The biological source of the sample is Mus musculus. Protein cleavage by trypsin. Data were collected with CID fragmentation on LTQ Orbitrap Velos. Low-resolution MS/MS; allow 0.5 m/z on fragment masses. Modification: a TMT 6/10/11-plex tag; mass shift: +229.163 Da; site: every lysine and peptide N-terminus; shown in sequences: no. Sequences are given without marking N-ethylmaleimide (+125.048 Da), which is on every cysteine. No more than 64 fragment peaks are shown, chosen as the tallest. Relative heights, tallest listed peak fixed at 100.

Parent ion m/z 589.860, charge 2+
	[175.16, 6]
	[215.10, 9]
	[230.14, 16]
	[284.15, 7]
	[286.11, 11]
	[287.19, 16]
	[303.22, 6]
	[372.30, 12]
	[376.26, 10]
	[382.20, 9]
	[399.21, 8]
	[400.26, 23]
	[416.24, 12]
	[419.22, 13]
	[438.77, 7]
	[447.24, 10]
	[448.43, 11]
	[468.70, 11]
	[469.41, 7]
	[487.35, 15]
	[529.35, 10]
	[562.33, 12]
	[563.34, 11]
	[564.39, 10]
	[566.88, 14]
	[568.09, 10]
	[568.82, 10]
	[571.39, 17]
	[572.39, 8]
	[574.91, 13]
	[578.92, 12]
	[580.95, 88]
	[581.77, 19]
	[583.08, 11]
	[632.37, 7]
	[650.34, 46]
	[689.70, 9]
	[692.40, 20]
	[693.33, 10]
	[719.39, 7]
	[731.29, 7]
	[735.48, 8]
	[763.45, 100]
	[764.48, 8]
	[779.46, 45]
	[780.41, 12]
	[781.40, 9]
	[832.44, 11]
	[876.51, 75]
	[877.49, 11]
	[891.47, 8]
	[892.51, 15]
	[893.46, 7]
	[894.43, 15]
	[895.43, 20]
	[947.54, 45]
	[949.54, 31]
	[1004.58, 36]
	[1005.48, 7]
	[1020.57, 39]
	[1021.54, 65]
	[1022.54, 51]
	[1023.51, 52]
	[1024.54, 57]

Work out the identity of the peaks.
y1 +R (175.16); y3 +AG (303.22); y4 +L (416.24); y5 +L (529.35); y6 +Y (692.40); y7 +S (779.46); y8 +L (892.51); b1 +G (287.19); b2 +L (400.26); b3 +S (487.35); b4 +Y (650.34); b5 +L (763.45); b6 +L (876.51); b7 +A (947.54); b8 +G (1004.58); y2-NH3 (215.10); y3-NH3 (286.11); y4-NH3 (399.21); b2-H2O (382.20); b3-H2O (469.41); b4-H2O (632.37); a2 (372.30); a5 (735.48); precursor-H2O^2 (580.95); y6 M+1 (693.33); b5 M+1 (764.48); y7 M+1 (780.41); b6 M+1 (877.49); y8 M+1 (893.46); b8 M+1 (1005.48)

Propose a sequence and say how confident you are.
GLSYLLAGR
Chance of being right: 0.99
Other possibilities: nothing close

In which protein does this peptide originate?
Peroxisomal membrane protein PEX16 (Pex16, Q91XC9), residues 31 to 39.

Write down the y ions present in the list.
y1, y3, y4, y5, y6, y7 and y8.

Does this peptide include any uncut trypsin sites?
Missed cleavages: none.